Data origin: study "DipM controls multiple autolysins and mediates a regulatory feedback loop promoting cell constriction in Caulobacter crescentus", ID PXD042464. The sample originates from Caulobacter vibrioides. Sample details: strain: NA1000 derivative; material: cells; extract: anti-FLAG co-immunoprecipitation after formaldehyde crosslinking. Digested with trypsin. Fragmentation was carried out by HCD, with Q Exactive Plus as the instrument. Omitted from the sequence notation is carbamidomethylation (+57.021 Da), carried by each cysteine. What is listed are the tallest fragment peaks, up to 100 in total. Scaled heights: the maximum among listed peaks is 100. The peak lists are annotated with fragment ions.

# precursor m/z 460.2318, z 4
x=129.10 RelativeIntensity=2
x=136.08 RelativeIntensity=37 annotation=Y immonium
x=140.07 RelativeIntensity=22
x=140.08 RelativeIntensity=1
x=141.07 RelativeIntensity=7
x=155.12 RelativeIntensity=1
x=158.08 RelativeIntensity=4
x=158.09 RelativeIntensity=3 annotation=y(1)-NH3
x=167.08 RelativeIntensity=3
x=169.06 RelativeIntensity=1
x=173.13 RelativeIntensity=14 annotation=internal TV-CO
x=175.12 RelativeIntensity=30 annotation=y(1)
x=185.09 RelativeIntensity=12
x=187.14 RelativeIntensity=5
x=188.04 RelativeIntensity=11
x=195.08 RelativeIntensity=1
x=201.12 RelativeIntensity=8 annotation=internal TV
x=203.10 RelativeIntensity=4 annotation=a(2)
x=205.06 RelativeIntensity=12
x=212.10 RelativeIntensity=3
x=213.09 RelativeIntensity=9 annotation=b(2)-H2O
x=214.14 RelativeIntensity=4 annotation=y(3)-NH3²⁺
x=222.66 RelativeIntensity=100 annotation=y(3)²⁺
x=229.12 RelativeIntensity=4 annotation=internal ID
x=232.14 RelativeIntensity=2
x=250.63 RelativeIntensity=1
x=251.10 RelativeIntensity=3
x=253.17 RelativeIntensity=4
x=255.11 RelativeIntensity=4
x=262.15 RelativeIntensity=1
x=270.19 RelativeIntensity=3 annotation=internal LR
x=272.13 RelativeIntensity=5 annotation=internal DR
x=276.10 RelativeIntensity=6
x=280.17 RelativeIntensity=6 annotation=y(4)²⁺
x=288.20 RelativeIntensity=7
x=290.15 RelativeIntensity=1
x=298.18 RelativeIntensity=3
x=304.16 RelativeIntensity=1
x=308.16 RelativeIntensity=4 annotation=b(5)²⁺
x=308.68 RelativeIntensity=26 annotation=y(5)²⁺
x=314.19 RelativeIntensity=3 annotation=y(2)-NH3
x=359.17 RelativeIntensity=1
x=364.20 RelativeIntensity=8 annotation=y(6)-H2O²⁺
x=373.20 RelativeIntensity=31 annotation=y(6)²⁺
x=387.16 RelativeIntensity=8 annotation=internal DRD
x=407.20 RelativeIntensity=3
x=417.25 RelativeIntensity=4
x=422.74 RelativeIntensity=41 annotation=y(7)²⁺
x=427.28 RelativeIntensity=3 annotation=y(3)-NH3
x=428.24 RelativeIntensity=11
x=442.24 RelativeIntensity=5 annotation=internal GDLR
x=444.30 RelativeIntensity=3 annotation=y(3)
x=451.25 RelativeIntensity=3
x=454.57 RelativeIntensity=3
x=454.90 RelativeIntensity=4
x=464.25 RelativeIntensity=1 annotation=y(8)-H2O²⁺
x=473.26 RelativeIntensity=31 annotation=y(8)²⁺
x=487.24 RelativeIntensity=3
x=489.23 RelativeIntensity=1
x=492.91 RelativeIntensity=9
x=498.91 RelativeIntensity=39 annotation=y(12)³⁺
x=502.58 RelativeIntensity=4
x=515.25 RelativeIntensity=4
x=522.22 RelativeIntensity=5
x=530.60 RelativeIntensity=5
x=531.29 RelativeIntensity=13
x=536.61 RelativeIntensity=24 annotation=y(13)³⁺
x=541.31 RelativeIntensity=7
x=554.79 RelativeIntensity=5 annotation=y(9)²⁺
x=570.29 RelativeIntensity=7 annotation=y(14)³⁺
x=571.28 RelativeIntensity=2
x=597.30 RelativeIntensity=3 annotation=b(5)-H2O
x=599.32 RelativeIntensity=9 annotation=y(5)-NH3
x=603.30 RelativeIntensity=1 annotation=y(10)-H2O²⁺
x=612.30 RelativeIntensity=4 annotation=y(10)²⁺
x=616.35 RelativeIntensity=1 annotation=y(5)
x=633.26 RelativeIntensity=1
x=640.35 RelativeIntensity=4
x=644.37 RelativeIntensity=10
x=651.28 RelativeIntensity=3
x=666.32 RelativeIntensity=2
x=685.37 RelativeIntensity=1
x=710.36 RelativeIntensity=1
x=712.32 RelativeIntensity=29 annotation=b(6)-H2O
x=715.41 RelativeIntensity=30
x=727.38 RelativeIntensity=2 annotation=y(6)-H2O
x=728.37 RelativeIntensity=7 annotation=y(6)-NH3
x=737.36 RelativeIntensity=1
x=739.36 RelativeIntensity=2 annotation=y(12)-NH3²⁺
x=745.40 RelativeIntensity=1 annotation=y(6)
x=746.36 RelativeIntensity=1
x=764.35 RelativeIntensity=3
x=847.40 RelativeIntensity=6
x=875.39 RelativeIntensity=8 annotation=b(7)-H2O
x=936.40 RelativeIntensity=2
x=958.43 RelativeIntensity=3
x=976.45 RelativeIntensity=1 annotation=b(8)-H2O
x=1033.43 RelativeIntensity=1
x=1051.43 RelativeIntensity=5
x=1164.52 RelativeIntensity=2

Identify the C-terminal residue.
R, arginine.

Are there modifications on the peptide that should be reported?
No.

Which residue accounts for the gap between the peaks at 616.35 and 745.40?
Observed difference: 129.05. Matching residue: glutamate (E). Residue mass: 129.04.

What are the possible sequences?
  ETIDRDYTVEGDLRR	confident

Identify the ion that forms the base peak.
m/z 222.66 is labelled y(3)²⁺, which refers to the last 3 residues (LRR), charge 2+.

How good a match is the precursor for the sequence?
We calculate m/z 460.2314, so the error is +0.8 ppm.